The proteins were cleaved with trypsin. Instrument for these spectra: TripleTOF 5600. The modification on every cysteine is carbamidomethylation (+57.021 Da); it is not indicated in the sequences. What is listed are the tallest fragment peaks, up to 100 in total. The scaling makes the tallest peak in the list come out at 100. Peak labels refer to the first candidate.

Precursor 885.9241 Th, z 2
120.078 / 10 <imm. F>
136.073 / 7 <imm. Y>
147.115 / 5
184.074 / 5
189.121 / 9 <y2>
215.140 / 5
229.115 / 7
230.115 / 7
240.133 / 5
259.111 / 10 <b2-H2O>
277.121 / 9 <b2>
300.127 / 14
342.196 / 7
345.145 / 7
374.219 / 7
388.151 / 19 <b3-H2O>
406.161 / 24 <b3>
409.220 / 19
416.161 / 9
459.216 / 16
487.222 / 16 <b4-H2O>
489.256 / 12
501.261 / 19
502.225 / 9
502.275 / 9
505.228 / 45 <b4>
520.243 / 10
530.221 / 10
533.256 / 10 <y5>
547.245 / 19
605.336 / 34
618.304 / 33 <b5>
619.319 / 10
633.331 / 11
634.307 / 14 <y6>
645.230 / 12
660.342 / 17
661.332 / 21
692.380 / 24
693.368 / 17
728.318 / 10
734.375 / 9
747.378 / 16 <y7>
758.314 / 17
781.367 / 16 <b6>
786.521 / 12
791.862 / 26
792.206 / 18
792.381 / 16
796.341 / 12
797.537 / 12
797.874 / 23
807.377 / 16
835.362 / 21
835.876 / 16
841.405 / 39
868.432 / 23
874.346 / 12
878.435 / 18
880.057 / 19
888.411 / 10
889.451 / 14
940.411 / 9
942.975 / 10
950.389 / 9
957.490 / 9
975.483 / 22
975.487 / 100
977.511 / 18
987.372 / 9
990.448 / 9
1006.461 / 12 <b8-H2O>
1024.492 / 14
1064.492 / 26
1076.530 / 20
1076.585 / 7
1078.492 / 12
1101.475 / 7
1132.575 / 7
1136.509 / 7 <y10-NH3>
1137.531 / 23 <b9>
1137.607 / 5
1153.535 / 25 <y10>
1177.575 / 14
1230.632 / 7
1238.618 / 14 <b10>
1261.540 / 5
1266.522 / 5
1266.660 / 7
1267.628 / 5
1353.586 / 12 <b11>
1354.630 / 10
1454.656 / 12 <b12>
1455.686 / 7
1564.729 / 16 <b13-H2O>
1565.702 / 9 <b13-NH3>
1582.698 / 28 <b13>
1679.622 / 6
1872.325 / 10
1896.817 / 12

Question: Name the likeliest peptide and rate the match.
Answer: EFEVIYNELTDTQVA (prob. 0.99)

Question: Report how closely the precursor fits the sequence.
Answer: The theoretical value, m/z 885.9253, yields a relative error of -1.3 ppm.

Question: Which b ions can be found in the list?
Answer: b2, b3, b4, b5, b6, b9, b10, b11, b12 and b13.